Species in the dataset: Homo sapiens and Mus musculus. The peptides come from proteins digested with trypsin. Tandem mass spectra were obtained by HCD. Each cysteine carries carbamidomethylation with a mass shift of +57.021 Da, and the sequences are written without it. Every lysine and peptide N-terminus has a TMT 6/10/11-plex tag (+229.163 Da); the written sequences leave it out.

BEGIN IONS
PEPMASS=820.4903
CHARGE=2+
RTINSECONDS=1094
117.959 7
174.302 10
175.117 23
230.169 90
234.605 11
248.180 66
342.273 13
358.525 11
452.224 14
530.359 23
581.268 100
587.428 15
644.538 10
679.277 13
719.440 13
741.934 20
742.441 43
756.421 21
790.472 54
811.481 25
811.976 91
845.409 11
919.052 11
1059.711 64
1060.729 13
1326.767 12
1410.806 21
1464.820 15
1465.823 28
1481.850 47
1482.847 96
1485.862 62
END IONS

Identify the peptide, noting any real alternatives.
{"KKDENYR": 0.85}

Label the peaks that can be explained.
mz,ion
175.117,y1
452.224,y3
581.268,y4
587.428,b1
1059.711,b3
811.481,prec-H2O^2
811.976,prec-NH3^2
230.169,intact tag

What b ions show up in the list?
b1 and b3.